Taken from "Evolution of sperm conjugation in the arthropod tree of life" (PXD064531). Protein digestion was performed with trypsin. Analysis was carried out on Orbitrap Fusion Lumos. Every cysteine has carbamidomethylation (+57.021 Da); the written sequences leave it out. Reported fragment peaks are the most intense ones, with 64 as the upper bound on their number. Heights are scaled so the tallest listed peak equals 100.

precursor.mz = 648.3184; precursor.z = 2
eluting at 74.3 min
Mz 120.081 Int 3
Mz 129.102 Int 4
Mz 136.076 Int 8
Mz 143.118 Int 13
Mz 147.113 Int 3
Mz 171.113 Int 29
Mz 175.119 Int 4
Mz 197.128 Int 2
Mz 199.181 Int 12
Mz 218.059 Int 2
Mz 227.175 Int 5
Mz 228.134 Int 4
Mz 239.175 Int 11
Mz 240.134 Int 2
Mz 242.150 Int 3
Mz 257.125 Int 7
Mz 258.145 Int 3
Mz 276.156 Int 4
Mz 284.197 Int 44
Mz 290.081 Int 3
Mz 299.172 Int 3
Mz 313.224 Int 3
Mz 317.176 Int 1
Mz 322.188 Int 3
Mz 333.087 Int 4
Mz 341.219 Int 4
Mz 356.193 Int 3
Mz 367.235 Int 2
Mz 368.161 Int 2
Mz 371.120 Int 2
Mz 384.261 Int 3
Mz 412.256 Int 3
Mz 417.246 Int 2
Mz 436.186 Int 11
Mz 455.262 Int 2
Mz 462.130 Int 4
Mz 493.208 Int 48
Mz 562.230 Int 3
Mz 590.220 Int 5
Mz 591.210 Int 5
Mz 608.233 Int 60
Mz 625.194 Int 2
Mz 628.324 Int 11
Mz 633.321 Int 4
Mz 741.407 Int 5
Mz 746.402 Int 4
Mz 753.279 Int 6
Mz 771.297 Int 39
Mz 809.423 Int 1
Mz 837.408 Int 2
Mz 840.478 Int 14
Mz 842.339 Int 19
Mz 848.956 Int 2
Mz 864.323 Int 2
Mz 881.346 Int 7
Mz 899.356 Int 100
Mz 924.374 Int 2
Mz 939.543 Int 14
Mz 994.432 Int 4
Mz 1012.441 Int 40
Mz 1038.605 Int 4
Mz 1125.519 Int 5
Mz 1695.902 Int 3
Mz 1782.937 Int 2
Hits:
1) GLLLGAYN(+0.98)GCEK (99%)
Precursor error: -0.4 ppm
Intensity explained: 77%
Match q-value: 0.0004
Precursor neutral mass: 1294.622 Da
Stretches of unproven order: G1-L2
Fragment matches:
899.356 y8+
608.233 y5+
493.208 y4+
284.197 b3+
1012.441 y9+
771.297 y6+
171.113 b2+
842.339 y7+
143.118 a2+
199.181 int. LL-CO
436.186 y3+
136.076 immonium Y
881.346 y8-H2O+
1125.519 y10+
590.220 y5-H2O+
591.210 y5-NH3+
227.175 int. LL
994.432 y9-H2O+
276.156 y2+
462.130 int. N(+0.98)GCE
333.087 int. N(+0.98)GC
129.102 y1-H2O+
147.113 y1+
258.145 y2-H2O+
242.150 int. LGA
290.081 int. CE
218.059 int. GC